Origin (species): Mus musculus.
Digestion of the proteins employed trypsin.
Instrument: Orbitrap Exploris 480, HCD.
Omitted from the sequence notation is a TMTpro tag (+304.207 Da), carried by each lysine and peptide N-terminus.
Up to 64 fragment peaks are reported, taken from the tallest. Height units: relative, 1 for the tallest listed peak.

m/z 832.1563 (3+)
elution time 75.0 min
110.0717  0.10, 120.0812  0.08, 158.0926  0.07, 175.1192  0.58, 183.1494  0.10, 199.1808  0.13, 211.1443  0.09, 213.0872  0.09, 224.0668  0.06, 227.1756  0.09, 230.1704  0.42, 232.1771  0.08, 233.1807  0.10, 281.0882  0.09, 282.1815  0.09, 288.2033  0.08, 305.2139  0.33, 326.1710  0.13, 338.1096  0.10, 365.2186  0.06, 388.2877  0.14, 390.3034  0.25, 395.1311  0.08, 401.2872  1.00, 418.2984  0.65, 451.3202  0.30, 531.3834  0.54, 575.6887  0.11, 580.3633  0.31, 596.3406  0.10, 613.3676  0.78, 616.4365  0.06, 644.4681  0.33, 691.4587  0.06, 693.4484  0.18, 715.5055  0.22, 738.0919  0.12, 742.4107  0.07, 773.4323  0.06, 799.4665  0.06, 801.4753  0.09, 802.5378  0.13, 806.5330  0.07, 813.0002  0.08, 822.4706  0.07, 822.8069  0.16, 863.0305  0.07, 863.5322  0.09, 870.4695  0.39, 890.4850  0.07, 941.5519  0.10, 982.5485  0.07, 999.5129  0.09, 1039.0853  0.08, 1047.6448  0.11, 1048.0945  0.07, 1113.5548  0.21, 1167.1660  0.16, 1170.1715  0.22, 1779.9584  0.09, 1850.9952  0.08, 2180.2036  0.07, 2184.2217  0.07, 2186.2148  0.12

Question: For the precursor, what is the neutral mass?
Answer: That works out to 2493.447 Da: (m/z − 1.00728) × 3.

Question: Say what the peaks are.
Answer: y1 (175.12), y2 (288.20), y3 (401.29), y5 (613.37), y6 (742.41), y8 (870.47), y9 (999.51), y10 (1113.55), y11^2 (773.43), y13 (1779.96), y13^2 (890.49), y14 (1851.00), y15^2 (982.55), y16^2 (1039.09), b1 (418.30), b2 (531.38), b3 (644.47), b4 (715.51), b5 (802.54), b7^2 (691.46), b9^2 (813.00), b12^2 (941.55), y1-NH3 (158.09), y5-NH3 (596.34), a1 (390.30), internal LL-CO (199.18), internal PD (213.09), internal LL (227.18), internal PDL (326.17), Imm-F (120.08), intact tag (305.21)

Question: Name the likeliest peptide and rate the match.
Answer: LLLASFKNEGAEPDLIR (confidence 99%)